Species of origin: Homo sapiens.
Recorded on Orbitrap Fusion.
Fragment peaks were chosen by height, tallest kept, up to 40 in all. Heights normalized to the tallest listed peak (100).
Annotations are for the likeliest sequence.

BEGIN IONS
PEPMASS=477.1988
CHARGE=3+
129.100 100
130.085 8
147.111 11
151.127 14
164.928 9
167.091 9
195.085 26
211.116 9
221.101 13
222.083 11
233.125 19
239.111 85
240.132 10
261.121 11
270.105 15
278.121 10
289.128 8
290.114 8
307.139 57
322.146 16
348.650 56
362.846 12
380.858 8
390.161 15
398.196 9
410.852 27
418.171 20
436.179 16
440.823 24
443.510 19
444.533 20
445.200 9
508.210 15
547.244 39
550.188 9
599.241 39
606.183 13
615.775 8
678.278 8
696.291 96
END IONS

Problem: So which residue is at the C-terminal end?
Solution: Lysine, written K.

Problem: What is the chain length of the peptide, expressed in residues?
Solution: 11 amino acid residues.

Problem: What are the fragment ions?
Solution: 147.111 [y1+ +K], 307.139 [y2+ +C[Carbamidomethyl]], 436.179 [y3+ +E], 599.241 [y4+ +Y], 696.291 [y5+ +P], 348.650 [y5++], 443.510 [y10+++], 239.111 [b2+ +TH], 606.183 [b5+ +T[Phospho]GE], 129.100 [y1-H2O+], 130.085 [y1-NH3+], 289.128 [y2-H2O+], 290.114 [y2-NH3+], 418.171 [y3-H2O+], 678.278 [y5-H2O+], 547.244 [y9-H3PO4++], 615.775 [y10-H3PO4++], 221.101 [b2-H2O+], 322.146 [b3-H3PO4+], 508.210 [b5-H3PO4+], 211.116 [a2+], 444.533 [precursor-H3PO4+++], 233.125 [internal PY-CO], 261.121 [internal PY], 390.161 [internal PYE], 550.188 [internal PYEC[Carbamidomethyl]]

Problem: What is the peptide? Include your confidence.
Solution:
- THT[Phospho]GEKPYEC[Carbamidomethyl]K, 0.98